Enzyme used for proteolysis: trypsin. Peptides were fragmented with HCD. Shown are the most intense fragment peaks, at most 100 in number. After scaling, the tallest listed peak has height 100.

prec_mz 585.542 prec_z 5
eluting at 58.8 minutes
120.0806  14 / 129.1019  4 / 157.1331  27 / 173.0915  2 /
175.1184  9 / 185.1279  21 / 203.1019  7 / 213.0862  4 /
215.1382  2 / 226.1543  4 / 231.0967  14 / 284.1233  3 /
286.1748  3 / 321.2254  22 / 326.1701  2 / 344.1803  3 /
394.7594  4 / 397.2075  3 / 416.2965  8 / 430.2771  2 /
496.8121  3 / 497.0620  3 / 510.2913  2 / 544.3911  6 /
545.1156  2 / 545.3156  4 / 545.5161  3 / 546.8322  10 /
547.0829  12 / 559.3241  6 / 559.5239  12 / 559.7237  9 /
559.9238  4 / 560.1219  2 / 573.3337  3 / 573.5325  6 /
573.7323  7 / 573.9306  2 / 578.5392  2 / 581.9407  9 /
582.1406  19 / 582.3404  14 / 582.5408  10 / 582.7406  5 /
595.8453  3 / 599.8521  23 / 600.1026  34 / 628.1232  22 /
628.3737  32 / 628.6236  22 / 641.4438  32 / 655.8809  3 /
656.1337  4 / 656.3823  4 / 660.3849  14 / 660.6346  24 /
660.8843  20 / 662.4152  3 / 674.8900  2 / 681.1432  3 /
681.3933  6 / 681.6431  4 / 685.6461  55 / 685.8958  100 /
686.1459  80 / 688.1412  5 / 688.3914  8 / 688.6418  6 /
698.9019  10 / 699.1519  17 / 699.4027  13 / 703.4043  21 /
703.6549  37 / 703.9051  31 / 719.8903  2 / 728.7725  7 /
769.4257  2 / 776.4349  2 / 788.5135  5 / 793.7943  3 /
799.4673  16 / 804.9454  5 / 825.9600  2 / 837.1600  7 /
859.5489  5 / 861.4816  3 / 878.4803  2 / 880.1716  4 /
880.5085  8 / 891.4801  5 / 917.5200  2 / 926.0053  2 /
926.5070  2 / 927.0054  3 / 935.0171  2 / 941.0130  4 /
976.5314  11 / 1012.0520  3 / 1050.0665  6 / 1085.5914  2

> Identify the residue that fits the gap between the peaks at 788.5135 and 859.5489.
Spacing 71.0354 -> alanine (A), residue mass 71.0371.

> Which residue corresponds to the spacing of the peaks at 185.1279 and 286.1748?
The distance between the peaks is 101.0469, which fits the residue mass of threonine (T), 101.0477.

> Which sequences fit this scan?
LATELPDAELRRTLWSLVAFPKLKR - 99%

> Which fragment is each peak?
y1 (175.1184), y3 (416.2965), y4 (544.3911), y5 (641.4438), y5 2+ (321.2254), y6 (788.5135), y6 2+ (394.7594), y7 (859.5489), y7 2+ (430.2771), y18 3+ (728.7725), y20 3+ (799.4673), y21 3+ (837.1600), y22 3+ (880.1716), b2 (185.1279), b3 (286.1748), b4-H2O (397.2075), b5-H2O (510.2913), a2 (157.1331), precursor-H2O 5+ (581.9407), precursor-NH3 5+ (582.1406), internal-PDA (284.1233), internal-LPD (326.1701), internal-TEL (344.1803), immonium F (120.0806), precursor-NH3 5+ isotope (582.3404), precursor-NH3 5+ 2nd isotope (582.5408), precursor-NH3 5+ 3rd isotope (582.7406), y22 3+ isotope (880.5085)

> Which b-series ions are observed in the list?
b2 and b3.

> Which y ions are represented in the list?
y1, y3, y4, y5, y6, y7, y18, y20, y21 and y22.